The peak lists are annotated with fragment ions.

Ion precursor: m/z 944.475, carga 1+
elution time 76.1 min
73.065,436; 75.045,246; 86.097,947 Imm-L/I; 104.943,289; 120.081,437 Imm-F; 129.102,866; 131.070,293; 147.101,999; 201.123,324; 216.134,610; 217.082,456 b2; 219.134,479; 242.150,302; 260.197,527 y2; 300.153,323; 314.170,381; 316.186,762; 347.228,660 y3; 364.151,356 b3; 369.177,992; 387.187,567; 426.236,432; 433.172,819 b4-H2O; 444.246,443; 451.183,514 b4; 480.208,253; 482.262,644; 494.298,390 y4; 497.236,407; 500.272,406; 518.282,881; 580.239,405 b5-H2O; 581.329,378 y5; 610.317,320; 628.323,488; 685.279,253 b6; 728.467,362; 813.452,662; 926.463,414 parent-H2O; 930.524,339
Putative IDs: {"SEFSFSKL": 0.99}
Modified residues: none; Calculated mass: 943.4651 Da; Intensity explained: 33%; Cleavages seen: 5 of 7; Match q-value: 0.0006; Protein's organism: Homo sapiens
Probable co-eluting peptide: GELSIQPSL [z=1] - 219.13 is y2; 300.15 is b3; 316.19 is y3; 387.19 is b4; 444.25 is y4; 500.27 is b5

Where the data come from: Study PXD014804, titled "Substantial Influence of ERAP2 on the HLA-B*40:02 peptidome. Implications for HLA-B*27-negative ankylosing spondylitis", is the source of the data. Sampled organism(s): Homo sapiens. Sample conditions: strain: HMy2.C1R transfected with HLA-B*40:02; material: B lymphoblastoid cells; extract: HLA class I-bound peptides (W6/32 immunoaffinity, acid elution). Proteolytic digestion was not part of the sample preparation. Spectra were recorded on Q Exactive using HCD fragmentation.